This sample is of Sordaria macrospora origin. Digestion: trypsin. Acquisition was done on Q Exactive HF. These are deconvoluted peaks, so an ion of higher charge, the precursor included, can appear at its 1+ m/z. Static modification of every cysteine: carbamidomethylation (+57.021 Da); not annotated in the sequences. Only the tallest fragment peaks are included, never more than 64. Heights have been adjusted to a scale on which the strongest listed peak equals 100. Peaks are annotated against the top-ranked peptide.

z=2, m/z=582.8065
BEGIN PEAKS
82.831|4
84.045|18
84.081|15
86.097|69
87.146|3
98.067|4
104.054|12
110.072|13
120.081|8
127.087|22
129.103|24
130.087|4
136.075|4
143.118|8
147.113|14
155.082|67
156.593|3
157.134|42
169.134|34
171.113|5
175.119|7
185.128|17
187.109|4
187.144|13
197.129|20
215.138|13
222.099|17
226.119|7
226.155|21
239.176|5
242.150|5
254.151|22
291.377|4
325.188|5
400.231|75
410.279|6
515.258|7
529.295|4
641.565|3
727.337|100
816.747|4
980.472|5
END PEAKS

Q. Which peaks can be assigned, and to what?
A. 175.119 y1 +R | 400.231 y4 +PAG | 515.258 y5 +D | 727.337 y7 +PD | 980.472 y10 +GPV | 185.128 b2 +AL | 242.150 b3 +G | 157.134 a2 | 127.087 internal GP-CO | 143.118 internal LG-CO | 155.082 internal GP | 169.134 internal PV-CO | 171.113 internal LG | 197.129 internal PV | 226.119 internal PAG | 254.151 internal GPV | 86.097 immonium L/I

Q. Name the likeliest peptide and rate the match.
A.
* ALGPVPDDPAGR: 0.99

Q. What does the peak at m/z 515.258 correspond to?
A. Peak m/z 515.258 -> y5: the last 5 residues (DPAGR), charge 1+.

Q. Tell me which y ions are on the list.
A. y1, y4, y5, y7 and y10.

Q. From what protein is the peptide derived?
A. LRG1 protein (SMACR_04349, A0A8S8ZY15), residues 266 to 277.